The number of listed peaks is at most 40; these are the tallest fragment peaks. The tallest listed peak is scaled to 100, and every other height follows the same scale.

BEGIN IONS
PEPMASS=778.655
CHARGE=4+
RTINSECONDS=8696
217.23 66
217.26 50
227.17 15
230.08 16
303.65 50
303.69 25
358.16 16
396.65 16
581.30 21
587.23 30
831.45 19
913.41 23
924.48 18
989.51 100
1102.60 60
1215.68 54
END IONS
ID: DNDELINVLLTNGQEDIIIGTHLGYSVR
How sure: high, 90%
Matched intensity: 61%
Bonds covered: 8 of 27
Species: Streptococcus mutans
Fragment assignments: y9 = 989.51 | y10 = 1102.60 | y11 = 1215.68 | b5 = 587.23 | b8 = 913.41 | y5 = 581.30 | y7 = 831.45 | internal-DEL = 358.16 | b2 = 230.08 | internal-LI = 227.17

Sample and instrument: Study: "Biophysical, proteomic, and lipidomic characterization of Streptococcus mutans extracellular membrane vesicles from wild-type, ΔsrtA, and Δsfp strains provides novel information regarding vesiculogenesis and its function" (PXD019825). The sample material stems from Streptococcus mutans serotype C. The digestion used trypsin. The mass spectrometer was Q Exactive HF.